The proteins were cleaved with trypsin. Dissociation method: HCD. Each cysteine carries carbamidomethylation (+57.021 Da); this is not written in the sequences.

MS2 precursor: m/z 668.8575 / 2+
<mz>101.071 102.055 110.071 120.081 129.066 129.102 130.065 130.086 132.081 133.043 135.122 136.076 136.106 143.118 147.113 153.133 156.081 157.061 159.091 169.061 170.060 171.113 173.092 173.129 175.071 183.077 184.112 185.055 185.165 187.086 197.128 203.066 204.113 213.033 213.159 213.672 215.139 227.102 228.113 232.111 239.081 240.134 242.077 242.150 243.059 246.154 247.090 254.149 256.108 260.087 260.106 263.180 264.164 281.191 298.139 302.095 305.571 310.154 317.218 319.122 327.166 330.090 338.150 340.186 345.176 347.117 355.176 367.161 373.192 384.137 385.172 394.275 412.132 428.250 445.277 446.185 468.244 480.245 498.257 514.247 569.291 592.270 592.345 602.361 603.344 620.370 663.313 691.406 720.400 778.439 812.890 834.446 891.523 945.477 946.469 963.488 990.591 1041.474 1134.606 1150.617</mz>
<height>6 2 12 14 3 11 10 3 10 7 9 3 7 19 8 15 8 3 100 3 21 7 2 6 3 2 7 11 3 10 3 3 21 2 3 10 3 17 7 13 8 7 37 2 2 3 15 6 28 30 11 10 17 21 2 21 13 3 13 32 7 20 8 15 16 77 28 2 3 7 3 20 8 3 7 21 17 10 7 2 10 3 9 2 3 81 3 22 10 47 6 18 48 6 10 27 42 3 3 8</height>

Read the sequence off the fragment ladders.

For precursor m/z 668.8575 and charge 2+: neutral mass 1335.700 Da.

y series, read from the C-terminus, beginning at water plus a proton (19.018):
y1 153.133: +134.115 = K(+6.02)
y2 281.191: +128.058 = Q
y3 394.275: +113.084 = L/I
y5 620.370: +226.095 = tentatively E + P, order unknown
y6 691.406: +71.036 = A
y7 778.439: +87.033 = S
y8 891.523: +113.084 = L/I
y9 990.591: +99.068 = V
y10 1150.617: +160.026 = C(+57.02)
MH+ exceeds the last y ion by 186.09, corresponding to W

b-ion series, N-terminus onward, starting at 1.007 (a proton):
b2 347.117: +346.110 = tentatively C(+57.02) + W, order unknown
b3 446.185: +99.068 = V

These steps get as far as WCVLSA[226.095 Da]LQK(+6), leaving the gaps open. L = Leu or Ile.

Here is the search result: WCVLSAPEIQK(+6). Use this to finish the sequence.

226.095 Da is PE, whose residues add up to 226.095.
Total: 1335.695 Da calculated, 1335.700 Da from the precursor.

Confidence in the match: 99%
Peaks accounted for:
mz,ion
153.133,y1
281.191,y2
394.275,y3
620.370,y5
691.406,y6
778.439,y7
891.523,y8
990.591,y9
1150.617,y10
347.117,b2
446.185,b3
135.122,y1-H2O
136.106,y1-NH3
263.180,y2-H2O
264.164,y2-NH3
602.361,y5-H2O
603.344,y5-NH3
319.122,a2
185.165,int VL-CO
213.159,int VL
227.102,int PE
232.111,int CV-CO
242.150,int IQ
260.106,int CV
298.139,int APE
340.186,int PEI
373.192,int CVL
385.172,int SAPE
468.244,int PEIQ
101.071,imm Q
102.055,imm E
133.043,imm C(cam)
159.091,imm W